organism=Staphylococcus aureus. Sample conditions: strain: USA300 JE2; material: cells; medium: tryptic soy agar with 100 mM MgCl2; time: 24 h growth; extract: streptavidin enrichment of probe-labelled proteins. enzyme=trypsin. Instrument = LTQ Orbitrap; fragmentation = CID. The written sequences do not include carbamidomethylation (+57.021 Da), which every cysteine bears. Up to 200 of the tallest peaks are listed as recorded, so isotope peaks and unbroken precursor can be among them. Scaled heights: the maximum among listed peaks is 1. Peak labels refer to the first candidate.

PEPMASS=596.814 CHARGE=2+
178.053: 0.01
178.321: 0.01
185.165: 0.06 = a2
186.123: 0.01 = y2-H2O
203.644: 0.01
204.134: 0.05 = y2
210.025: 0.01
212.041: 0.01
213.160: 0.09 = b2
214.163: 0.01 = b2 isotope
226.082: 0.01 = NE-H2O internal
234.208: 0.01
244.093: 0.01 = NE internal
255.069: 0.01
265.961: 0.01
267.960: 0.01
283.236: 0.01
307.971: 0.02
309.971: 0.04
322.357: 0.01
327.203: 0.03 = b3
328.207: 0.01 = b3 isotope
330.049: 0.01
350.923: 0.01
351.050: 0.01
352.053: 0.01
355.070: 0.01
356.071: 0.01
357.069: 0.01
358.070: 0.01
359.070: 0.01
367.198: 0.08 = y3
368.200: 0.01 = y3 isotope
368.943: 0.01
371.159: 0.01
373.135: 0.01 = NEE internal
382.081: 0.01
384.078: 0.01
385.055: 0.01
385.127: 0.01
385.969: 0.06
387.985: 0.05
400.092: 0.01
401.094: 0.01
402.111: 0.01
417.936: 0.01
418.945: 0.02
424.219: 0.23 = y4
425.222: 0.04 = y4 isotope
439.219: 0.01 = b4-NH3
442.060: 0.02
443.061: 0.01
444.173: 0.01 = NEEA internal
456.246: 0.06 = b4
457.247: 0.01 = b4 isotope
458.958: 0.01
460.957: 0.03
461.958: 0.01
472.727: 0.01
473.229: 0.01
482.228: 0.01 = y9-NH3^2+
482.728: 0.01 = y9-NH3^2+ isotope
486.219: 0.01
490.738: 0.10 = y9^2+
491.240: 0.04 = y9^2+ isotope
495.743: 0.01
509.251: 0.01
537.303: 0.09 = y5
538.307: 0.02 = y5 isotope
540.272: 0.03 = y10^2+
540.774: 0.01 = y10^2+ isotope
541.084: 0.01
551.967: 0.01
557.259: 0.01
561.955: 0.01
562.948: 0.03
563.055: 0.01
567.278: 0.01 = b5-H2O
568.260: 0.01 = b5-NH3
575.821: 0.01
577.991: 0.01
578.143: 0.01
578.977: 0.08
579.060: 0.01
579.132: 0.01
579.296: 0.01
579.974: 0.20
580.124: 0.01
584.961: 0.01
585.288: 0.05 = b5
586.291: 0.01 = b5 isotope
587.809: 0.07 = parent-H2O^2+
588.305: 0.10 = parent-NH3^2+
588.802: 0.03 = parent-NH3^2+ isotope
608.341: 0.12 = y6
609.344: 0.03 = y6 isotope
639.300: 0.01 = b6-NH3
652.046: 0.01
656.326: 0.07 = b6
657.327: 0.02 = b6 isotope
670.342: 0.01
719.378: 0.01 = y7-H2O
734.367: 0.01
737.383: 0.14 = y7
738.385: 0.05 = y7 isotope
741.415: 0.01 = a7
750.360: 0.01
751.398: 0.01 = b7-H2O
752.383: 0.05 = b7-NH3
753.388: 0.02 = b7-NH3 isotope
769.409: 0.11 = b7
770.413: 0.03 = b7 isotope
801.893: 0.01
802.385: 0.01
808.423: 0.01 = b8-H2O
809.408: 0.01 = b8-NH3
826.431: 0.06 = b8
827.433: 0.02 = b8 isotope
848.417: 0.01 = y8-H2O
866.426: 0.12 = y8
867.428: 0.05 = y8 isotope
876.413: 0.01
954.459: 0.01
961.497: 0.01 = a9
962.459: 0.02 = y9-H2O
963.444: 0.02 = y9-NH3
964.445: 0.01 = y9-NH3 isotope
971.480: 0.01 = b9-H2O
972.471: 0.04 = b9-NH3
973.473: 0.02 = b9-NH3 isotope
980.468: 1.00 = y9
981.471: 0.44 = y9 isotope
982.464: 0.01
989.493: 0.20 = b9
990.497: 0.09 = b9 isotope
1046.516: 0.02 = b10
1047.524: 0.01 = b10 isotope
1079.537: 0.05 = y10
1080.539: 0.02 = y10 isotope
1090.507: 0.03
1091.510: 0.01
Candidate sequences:
* IVNEEALGYGK: 99%
PTMs: none
Molecular formula: C53H85N13O18
Calculated monoisotopic mass: 1191.6136 Da
Bond coverage: 10 of 10
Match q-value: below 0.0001
Neutral mass: 1191.613 Da
Order not shown by the fragments: none